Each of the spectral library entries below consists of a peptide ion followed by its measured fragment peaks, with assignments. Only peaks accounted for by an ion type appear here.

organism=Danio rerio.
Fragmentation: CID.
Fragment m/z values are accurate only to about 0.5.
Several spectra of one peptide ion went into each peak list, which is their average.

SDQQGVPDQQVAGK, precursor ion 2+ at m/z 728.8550
313.00	3	b(3)-H2O
331.00	4	b(3)
459.20	5	b(4)
597.20	18	b(6)-H2O
615.20	30	b(6)
616.20	7	b(6) iso1
628.20	9	y(12)++
630.40	6	y(6)
631.60	3	y(6) iso1
694.20	3	b(7)-H2O
712.40	4	b(7)
719.80	9	parent-H2O++
842.40	100	y(8)
843.40	49	y(8) iso1
1182.60	3	b(11)
1253.60	5	b(12)
Estimated confidence: 99%

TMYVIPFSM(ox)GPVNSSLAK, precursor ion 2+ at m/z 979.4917
331.40	3	y(3)
378.20	6	b(3)-H2O
396.20	8	b(3)
397.20	3	b(3) iso1
467.20	8	a(4)
477.20	11	b(4)-H2O
478.20	5	b(4)-H2O iso1
495.20	9	b(4)
496.20	3	b(4) iso1
580.40	3	a(5)
608.40	15	b(5)
609.40	4	b(5) iso1
619.40	5	y(6)
675.80	20	y(13)++
732.40	13	y(14)++
852.60	3	b(7)
872.60	10	y(9)
873.40	4	y(9) iso1
1019.60	8	y(10)
1020.60	4	y(10) iso1
1086.60	3	b(9)
1106.60	4	y(11)
1253.80	3	y(12)
1332.80	3	y(13)-H2O
1350.80	100	y(13)
1463.80	7	y(14)
Estimated confidence: 99%

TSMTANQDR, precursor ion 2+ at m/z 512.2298
175.00	9	y(1)
189.00	5	b(2)
290.00	19	y(2)
302.00	8	b(3)-H2O or y(5)++
403.20	8	b(4)-H2O
418.20	56	y(3)
421.20	12	b(4)
474.20	18	b(5)-H2O
503.20	100	parent-H2O++
532.20	41	y(4)
603.40	42	y(5)
704.40	58	y(6)
705.40	29	y(6) iso1
717.20	8	b(7)-NH3
817.40	6	y(7)-H2O
835.40	23	y(7)
836.40	9	y(7) iso1
Estimated confidence: 99%

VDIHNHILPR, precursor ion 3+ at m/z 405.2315
328.20	22	b(3)
334.00	50	y(8)+++
358.80	14	b(6)++
375.20	36	y(6)++
385.20	65	y(3)
386.20	18	y(3) iso1
399.60	100	parent-H2O+++
415.20	24	b(7)++
443.80	38	y(7)++
498.40	19	y(4)
500.20	78	y(8)++
557.80	81	y(9)++
635.40	14	y(5)
716.40	22	b(6)
749.40	26	y(6)
Estimated confidence: 99%